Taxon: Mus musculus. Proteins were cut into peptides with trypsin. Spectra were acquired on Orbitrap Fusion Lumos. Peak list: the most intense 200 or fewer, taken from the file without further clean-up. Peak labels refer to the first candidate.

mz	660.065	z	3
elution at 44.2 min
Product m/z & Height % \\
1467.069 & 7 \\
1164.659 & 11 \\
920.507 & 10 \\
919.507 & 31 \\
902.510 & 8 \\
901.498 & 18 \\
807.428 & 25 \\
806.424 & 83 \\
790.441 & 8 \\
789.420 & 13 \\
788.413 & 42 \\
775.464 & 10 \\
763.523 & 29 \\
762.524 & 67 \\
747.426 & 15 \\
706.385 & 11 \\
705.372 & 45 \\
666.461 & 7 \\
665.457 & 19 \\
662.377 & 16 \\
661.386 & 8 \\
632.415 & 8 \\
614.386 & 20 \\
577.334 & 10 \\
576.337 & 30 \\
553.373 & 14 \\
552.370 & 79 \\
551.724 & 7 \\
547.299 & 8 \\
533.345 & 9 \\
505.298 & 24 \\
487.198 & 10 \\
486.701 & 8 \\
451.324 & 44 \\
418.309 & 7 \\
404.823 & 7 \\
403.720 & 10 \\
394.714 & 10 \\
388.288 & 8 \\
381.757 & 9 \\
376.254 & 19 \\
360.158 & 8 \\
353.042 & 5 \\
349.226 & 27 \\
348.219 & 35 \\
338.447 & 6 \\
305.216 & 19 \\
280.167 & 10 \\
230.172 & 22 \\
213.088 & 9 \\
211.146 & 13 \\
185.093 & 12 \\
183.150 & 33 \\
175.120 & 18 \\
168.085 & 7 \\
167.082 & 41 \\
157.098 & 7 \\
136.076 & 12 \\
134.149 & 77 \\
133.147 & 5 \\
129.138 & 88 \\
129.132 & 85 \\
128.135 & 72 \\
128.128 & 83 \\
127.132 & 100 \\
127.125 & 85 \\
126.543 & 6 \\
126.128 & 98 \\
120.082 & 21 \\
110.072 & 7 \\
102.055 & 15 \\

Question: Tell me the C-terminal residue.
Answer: K (lysine).

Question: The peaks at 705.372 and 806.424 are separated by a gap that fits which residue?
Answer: Observed 101.052, residue mass 101.048, matched to threonine (T).

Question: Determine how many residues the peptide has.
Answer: It contains 13 residues.

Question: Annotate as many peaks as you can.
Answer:
ion	m/z
y1 +K(tmtpro)	451.324
y2 +T	552.370
y3 +I	665.457
y4 2+ +P	381.757
b1 +(tmtpro)-A	376.254
b2 +E	505.298
b3 +A	576.337
b4 +E	705.372
b5 +T	806.424
b6 +L	919.507
b5-H2O	788.413
b6-H2O	901.498
internal PS-CO	157.098
internal PS-H2O	167.082
internal LP-CO	183.150
internal PS	185.093
internal LP	211.146
imm(E)	102.055
whole tag	305.216
reporter	126.128
reporter	127.125
reporter	127.132
reporter	128.128
reporter	128.135
reporter	129.132
reporter	129.138
reporter	133.147
reporter	134.149
internal PS-H2O 13C	168.085
y2 13C	553.373
y3 13C	666.461
b5-H2O 13C	789.420
b5 13C	807.428
b6 13C	920.507

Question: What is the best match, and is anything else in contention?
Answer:
* (tmtpro)-AEAETLPSLPITK(tmtpro) | 0.99

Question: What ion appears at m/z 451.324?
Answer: Ion: y1. m/z: 451.324. Corresponds to the last residue (K), charge 1+.

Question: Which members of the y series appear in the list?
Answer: y1, y2, y3 and y4.